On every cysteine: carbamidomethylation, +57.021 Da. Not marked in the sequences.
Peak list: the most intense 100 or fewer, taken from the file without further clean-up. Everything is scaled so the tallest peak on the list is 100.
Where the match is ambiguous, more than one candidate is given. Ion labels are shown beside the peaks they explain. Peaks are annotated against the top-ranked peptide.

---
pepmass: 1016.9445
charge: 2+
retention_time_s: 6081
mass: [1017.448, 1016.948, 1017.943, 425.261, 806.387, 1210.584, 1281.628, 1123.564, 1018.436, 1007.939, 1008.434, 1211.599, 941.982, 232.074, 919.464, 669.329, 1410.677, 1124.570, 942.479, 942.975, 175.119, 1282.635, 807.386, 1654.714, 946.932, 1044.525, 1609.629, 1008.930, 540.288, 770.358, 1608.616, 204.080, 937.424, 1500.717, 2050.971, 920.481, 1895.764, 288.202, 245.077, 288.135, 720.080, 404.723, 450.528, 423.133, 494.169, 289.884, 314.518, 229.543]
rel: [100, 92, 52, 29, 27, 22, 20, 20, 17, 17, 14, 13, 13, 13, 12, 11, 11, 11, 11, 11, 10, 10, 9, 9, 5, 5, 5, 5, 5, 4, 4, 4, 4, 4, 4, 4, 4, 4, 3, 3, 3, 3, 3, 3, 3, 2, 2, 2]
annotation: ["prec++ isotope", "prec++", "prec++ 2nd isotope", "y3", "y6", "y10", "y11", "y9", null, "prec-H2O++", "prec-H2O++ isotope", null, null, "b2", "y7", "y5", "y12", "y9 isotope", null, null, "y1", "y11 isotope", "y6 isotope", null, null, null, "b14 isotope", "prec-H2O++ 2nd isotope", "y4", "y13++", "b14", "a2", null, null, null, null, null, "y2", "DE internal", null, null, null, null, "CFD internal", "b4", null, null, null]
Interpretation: ACFDEEASGFIHEDHLR - confident
Modified residues: only the fixed ones; Chemical formula: C87H125N25O30S; Monoisotopic mass: 2031.8745 Da; Error: -0.0 ppm; Bond coverage: 13 of 16; Organism: Homo sapiens; Residues the ladder does not order: A1-C2, F3-D4, G9-F10

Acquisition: Species: Homo sapiens. Recorded for this sample: material: peripheral blood mononuclear cell nuclear extract; treatment: none (nuclear proteome); extract: nuclear extract, FASP digest; method: label-free, SAX fractionation; fraction: SAX pH 4. Acquired with HCD fragmentation.